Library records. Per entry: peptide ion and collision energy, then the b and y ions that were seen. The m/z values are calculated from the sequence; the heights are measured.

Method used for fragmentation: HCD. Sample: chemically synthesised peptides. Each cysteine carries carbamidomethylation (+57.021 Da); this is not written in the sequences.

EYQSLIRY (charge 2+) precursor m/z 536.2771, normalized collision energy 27
-----
(182.081 100) <y1>
(293.113 83) <b2>
(338.182 43) <y2>
(390.224 10) <y6^2+>
(445.740 17) <b7^2+>
(451.266 60) <y3>
(564.350 31) <y4>
(651.382 90) <y5>
(779.441 69) <y6>
(890.473 19) <b7>
-----

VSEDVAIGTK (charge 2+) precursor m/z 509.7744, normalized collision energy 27
-----
(147.113 3) <y1>
(187.108 62) <b2>
(248.160 3) <y2>
(305.182 32) <y3>
(316.150 2) <b3>
(416.724 3) <y8^2+>
(418.266 15) <y4>
(431.177 12) <b4>
(460.240 12) <y9^2+>
(489.303 29) <y5>
(530.246 3) <b5>
(588.372 18) <y6>
(601.283 3) <b6>
(703.398 42) <y7>
(832.441 82) <y8>
(919.473 100) <y9>
-----

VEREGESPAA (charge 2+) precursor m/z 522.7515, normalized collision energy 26
-----
(161.092 2) <y2>
(229.118 3) <b2>
(258.145 51) <y3>
(345.177 8) <y4>
(385.219 2) <b3>
(394.183 7) <b7^2+>
(442.709 41) <b8^2+>
(478.228 27) <b9^2+>
(514.262 6) <b4>
(571.283 2) <b5>
(700.326 21) <b6>
(787.358 100) <b7>
(816.385 6) <y8>
(945.427 3) <y9>
(955.448 11) <b9>
-----

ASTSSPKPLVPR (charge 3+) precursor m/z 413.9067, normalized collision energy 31
-----
(159.076 15) <b2>
(175.119 7) <y1>
(272.172 17) <y2>
(291.192 21) <y5^2+>
(355.240 4) <y6^2+>
(371.240 9) <y3>
(403.766 11) <y7^2+>
(447.282 18) <y8^2+>
(484.324 9) <y4>
(490.798 13) <y9^2+>
(541.322 32) <y10^2+>
(581.377 100) <y5>
(584.838 32) <y11^2+>
(709.472 7) <y6>
(806.525 23) <y7>
(893.557 5) <y8>
(980.589 3) <y9>
-----

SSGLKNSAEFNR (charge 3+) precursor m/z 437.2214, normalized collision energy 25
-----
(175.071 31) <b2>
(175.119 6) <y1>
(218.619 5) <y3^2+>
(232.093 3) <b3>
(289.162 11) <y2>
(318.659 1) <y5^2+>
(337.677 7) <b7^2+>
(345.177 3) <b4>
(373.196 2) <b8^2+>
(419.196 2) <y7^2+>
(436.230 60) <y3>
(473.272 2) <b5>
(483.244 23) <y8^2+>
(539.786 6) <y9^2+>
(565.273 100) <y4>
(568.296 84) <y10^2+>
(587.315 7) <b6>
(611.812 34) <y11^2+>
(636.310 12) <y5>
(674.347 23) <b7>
(723.342 9) <y6>
(745.384 9) <b8>
(837.385 17) <y7>
(874.427 2) <b9>
(965.480 2) <y8>
-----

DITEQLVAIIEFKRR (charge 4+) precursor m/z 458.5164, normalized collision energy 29
-----
(175.119 3) <y1>
(229.118 7) <b2>
(303.695 1) <y4^2+>
(330.166 3) <b3>
(344.882 1) <y8^3+>
(368.217 2) <y5^2+>
(377.905 1) <y9^3+>
(424.759 12) <y6^2+>
(459.209 2) <b4>
(481.301 18) <y7^2+>
(516.819 100) <y8^2+>
(534.982 3) <y13^3+>
(566.353 42) <y9^2+>
(587.267 8) <b5>
(622.896 16) <y10^2+>
(686.925 26) <y11^2+>
(700.351 7) <b6>
(751.446 3) <y12^2+>
-----

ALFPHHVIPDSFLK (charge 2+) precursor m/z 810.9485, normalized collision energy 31
-----
(147.113 42) <y1>
(185.128 26) <b2>
(260.197 38) <y2>
(407.265 10) <y3>
(429.250 9) <b4>
(494.297 52) <y4>
(528.298 45) <y9^2+>
(566.309 12) <b5>
(596.827 41) <y10^2+>
(607.819 20) <b11^2+>
(645.354 88) <y11^2+>
(703.367 31) <b6>
(706.377 100) <y6>
(718.888 16) <y12^2+>
(802.436 58) <b7>
(819.461 55) <y7>
(915.520 91) <b8>
(918.529 39) <y8>
(1055.588 72) <y9>
(1127.600 15) <b10>
(1192.647 22) <y10>
(1214.632 13) <b11>
(1289.700 33) <y11>
(1361.700 20) <b12>
(1474.784 11) <b13>
-----

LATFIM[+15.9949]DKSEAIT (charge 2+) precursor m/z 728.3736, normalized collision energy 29
-----
(120.066 22) <y1>
(185.128 66) <b2>
(233.150 41) <y2>
(286.176 36) <b3>
(304.187 4) <y3>
(433.245 19) <b4>
(512.263 9) <b9^2+>
(546.329 12) <b5>
(576.784 21) <b10^2+>
(612.302 26) <b11^2+>
(648.356 6) <y6>
(668.844 4) <b12^2+>
(693.364 9) <b6>
(763.383 14) <y7>
(808.391 7) <b7>
(910.419 36) <y8>
(936.486 8) <b8>
(1023.503 30) <y9>
(1152.561 31) <b10>
(1170.571 12) <y10>
(1223.598 100) <b11>
(1271.619 10) <y11>
-----

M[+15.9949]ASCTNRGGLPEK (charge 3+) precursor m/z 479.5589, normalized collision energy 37
-----
(147.113 100) <y1>
(219.080 24) <b2>
(276.155 21) <y2>
(373.208 99) <y3>
(435.743 14) <y8^2+>
(486.267 26) <y9^2+>
(566.282 13) <y10^2+>
(600.335 12) <y6>
(609.798 28) <y11^2+>
(645.317 16) <y12^2+>
(971.527 14) <y9>
-----

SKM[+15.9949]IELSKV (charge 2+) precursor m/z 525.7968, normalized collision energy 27
-----
(118.086 9) <y1>
(216.134 100) <b2>
(246.181 22) <y2>
(333.213 24) <y3>
(363.170 18) <b3>
(418.233 2) <y7^2+>
(446.297 22) <y4>
(467.257 36) <b8^2+>
(476.254 76) <b4>
(482.281 13) <y8^2+>
(575.340 24) <y5>
(605.296 20) <b5>
(688.424 40) <y6>
(718.380 36) <b6>
(805.412 53) <b7>
(835.459 98) <y7>
(933.507 9) <b8>
-----